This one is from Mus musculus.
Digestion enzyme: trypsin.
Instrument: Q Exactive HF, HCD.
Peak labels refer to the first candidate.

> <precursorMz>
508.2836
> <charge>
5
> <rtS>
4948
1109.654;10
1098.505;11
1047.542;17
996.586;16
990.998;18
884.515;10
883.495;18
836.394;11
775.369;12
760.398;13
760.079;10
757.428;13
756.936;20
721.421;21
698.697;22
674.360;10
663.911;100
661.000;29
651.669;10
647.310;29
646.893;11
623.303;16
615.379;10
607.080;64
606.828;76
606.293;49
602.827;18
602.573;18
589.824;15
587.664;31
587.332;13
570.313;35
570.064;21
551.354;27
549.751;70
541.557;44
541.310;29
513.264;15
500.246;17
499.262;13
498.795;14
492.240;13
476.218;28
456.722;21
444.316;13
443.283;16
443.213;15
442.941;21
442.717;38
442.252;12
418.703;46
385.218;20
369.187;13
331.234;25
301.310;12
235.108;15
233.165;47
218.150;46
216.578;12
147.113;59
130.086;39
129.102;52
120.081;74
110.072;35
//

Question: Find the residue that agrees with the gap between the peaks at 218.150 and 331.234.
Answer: Delta = 113.084; match: leucine or isoleucine (L/I) (residue mass 113.084).

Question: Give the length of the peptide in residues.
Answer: 22 amino acid residues.

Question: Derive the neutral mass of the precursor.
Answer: Applying (m/z − 1.00728) × 5 yields 2536.382 Da.

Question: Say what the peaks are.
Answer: 110.07 [imm. H], 120.08 [imm. F], 129.10 [y1-H2O], 130.09 [y1-NH3], 147.11 [y1], 218.15 [y2], 233.17 [a2], 331.23 [y3], 385.22 [internal DLR], 442.94 [y12+++], 444.32 [y4], 500.25 [internal DLRD], 513.26 [b8++], 551.35 [y10++], 606.29 [b10++], 615.38 [y11++], 623.30 [b16+++], 661.00 [b17+++], 663.91 [y12++], 698.70 [b18+++], 721.42 [y13++], 756.94 [y14++], 760.40 [b6], 991.00 [b17++], 1047.54 [b18++]

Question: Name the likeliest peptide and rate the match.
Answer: {"LFDLRDQHADPQTSRSLLLLAK": 0.99}

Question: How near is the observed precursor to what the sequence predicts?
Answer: Using the theoretical m/z of 508.2825, one obtains an error of +2.1 ppm.

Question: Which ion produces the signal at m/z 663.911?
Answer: The peak at m/z 663.911 belongs to y12++, i.e. the last 12 residues (PQTSRSLLLLAK), charge 2+.